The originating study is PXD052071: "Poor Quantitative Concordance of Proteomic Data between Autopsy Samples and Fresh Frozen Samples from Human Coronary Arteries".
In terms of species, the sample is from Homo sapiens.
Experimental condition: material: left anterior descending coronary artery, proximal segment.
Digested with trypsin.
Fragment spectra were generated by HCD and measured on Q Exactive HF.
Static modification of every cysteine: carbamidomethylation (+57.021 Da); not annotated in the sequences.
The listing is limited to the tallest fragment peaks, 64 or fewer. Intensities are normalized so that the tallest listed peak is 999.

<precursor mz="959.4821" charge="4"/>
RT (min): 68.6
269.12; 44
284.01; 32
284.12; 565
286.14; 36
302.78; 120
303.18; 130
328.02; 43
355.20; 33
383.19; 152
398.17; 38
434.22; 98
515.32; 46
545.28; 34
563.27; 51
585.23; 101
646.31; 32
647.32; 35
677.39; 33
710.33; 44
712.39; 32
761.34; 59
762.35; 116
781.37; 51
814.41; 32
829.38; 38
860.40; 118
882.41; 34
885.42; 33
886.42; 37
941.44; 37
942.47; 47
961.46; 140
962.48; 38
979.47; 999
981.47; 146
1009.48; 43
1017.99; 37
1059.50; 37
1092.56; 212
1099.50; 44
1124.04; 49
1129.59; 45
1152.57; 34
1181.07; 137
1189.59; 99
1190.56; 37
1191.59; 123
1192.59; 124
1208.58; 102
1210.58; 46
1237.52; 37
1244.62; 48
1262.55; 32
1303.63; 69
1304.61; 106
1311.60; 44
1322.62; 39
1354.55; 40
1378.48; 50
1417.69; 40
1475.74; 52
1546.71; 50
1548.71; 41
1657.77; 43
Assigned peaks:
int(NPG): 269.12
int(PGE): 284.12
int(GEV): 286.14
int(PGEV): 383.19
int(NPGE): 398.17
y4: 434.22
y5: 563.27
y6: 710.33
y7: 781.37
b15++: 829.38
y8: 882.41
y18-H2O++: 942.47
y9-H2O: 961.46
y9: 979.47
b18-NH3++: 1009.48
b18++: 1017.99
y10: 1092.56
b20++: 1124.04
b11: 1129.59
b21++: 1181.07
b12: 1244.62
y12-NH3: 1303.63
b24++: 1322.62
y28-H2O++: 1546.71
b15: 1657.77
First choice: LGTIRPSSSVMN[Deamidated]M[Oxidation]HEIYTVLNPGEVLPTAFEASEK
Posterior probability: 0.80